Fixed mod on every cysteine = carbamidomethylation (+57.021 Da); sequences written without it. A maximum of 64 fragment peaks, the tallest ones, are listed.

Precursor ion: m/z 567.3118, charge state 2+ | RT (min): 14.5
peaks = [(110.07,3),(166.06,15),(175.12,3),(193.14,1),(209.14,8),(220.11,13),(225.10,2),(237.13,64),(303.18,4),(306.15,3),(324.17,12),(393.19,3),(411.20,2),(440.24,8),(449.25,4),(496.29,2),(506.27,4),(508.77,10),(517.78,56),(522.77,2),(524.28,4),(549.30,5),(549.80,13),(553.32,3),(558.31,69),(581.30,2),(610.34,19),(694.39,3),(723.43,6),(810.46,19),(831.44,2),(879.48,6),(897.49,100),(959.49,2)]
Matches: {"VHSSLGIHQR": 0.99}
Theoretical neutral mass: 1132.6101 Da
Error: -1.0 ppm
Explained intensity: 89%
Measured neutral mass: 1132.609 Da
Fragment annotation: 110.07 (immonium H); 175.12 (y1); 209.14 (a2); 225.10 (int(HS)); 237.13 (b2); 303.18 (y2); 306.15 (b3-H2O); 324.17 (b3); 393.19 (b4-H2O); 411.20 (b4); 440.24 (y3); 449.25 (y8²⁺); 496.29 (a5); 506.27 (b5-H2O); 508.77 (y9-H2O²⁺); 517.78 (y9²⁺); 524.28 (b5); 553.32 (y4); 558.31 (prec-H2O²⁺); 581.30 (b6); 610.34 (y5); 694.39 (b7); 723.43 (y6); 810.46 (y7); 831.44 (b8); 879.48 (y8-H2O); 897.49 (y8)

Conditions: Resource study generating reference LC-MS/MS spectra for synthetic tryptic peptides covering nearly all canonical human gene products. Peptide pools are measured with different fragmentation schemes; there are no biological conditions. Ions fragmented via HCD. Material: synthetic peptides.